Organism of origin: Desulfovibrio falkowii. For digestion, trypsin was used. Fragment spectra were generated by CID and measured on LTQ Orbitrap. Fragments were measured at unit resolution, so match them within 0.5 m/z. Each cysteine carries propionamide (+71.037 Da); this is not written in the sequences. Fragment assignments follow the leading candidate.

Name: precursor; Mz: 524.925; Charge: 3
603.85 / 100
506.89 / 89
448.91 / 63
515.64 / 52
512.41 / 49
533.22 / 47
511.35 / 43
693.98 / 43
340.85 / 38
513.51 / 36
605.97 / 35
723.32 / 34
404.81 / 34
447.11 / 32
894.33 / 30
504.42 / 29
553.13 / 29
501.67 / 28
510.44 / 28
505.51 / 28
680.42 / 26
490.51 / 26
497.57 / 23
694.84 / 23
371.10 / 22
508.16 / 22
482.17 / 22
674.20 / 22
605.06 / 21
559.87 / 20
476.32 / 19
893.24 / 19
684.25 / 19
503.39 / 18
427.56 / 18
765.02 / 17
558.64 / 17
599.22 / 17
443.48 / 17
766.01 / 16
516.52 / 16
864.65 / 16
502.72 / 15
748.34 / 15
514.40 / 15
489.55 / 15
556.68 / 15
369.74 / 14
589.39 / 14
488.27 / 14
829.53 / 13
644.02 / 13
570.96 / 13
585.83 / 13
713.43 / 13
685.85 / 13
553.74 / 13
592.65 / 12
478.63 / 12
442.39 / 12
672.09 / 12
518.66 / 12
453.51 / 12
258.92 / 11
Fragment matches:
603.85	y11++
448.91	y12+++
533.22	y5
340.85	y6++ or y9+++
723.32	y13++
404.81	y7++
447.11	b9++
553.13	b6
680.42	y6
476.32	y4
893.24	b9
Peptide call: AGTHGEPDKFGVAMR (prob. 99%)
Mods: none
Chemical formula: C67H105N21O21S
Bonds covered: 8 of 14
Protein: ABC transporter substrate-binding protein (Defa_04420, A0ABQ0E5D5)
Observed mass: 1571.753 Da
Order not shown by the fragments: A1-G2, G5-E6, P7-D8, V12-R15